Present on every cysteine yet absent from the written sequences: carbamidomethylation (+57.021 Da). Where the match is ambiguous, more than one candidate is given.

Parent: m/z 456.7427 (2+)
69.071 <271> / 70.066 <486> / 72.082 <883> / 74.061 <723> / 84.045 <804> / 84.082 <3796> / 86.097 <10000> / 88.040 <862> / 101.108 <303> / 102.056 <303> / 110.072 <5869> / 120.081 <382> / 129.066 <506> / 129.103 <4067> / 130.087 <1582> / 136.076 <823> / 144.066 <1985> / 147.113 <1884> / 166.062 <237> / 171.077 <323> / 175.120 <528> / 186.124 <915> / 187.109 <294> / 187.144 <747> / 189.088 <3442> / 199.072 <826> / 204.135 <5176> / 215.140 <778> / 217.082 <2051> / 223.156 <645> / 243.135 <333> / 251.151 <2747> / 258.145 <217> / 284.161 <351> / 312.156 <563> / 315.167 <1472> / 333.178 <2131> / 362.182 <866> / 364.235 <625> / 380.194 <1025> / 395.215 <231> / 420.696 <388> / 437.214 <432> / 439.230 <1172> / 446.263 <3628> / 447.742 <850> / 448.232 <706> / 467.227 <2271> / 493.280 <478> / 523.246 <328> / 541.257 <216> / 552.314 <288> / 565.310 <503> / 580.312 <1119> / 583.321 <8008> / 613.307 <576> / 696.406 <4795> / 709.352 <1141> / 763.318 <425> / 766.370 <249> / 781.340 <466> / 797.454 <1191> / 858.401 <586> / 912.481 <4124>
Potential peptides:
1. DTLHLEGK (99%)
Molecular formula: C39H65N11O14; Theoretical neutral mass: 911.4712 Da; Mass error: -0.4 ppm; Bond coverage: 7 of 7; Measured neutral mass: 911.471 Da
Annotation:
69.071 <271> <unknown> / 70.066 <486> <unknown> / 72.082 <883> <unknown> / 74.061 <723> <Imm-T> / 84.045 <804> <Imm-E-H2O> / 84.082 <3796> <Imm-K-NH3> / 86.097 <10000> <Imm-L/I> / 88.040 <862> <a1> / 101.108 <303> <Imm-K> / 102.056 <303> <Imm-E> / 110.072 <5869> <Imm-H> / 120.081 <382> <unknown> / 129.066 <506> <unknown> / 129.103 <4067> <y1-H2O> / 130.087 <1582> <y1-NH3> / 136.076 <823> <unknown> / 144.066 <1985> <unknown> / 147.113 <1884> <y1> / 166.062 <237> <unknown> / 171.077 <323> <unknown> / 175.120 <528> <unknown> / 186.124 <915> <y2-H2O> / 187.109 <294> <y2-NH3> / 187.144 <747> <int TL-CO> / 189.088 <3442> <a2> / 199.072 <826> <b2-H2O> / 204.135 <5176> <y2> / 215.140 <778> <int TL> / 217.082 <2051> <b2> / 223.156 <645> <int LH-CO> / 243.135 <333> <int LE> / 251.151 <2747> <int LH> / 258.145 <217> <unknown> / 284.161 <351> <unknown> / 312.156 <563> <b3-H2O> / 315.167 <1472> <y3-H2O> / 333.178 <2131> <y3> / 362.182 <866> <int HLE-H2O> / 364.235 <625> <int LHL> / 380.194 <1025> <int HLE> / 395.215 <231> <unknown> / 420.696 <388> <unknown> / 437.214 <432> <int HLEG> / 439.230 <1172> <a4> / 446.263 <3628> <y4> / 447.742 <850> <parent-H2O²⁺> / 448.232 <706> <parent-NH3²⁺> / 467.227 <2271> <b4> / 493.280 <478> <int LHLE> / 523.246 <328> <unknown> / 541.257 <216> <unknown> / 552.314 <288> <a5> / 565.310 <503> <y5-H2O> / 580.312 <1119> <b5> / 583.321 <8008> <y5> / 613.307 <576> <unknown> / 696.406 <4795> <y6> / 709.352 <1141> <b6> / 763.318 <425> <unknown> / 766.370 <249> <b7> / 781.340 <466> <unknown> / 797.454 <1191> <y7> / 858.401 <586> <unknown> / 912.481 <4124> <parent>

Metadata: This sample is of Enterobacter cloacae origin. Digestion: trypsin. Note that the instrument was Q Exactive Plus. The software merged each recognised isotope cluster into one peak at charge 1.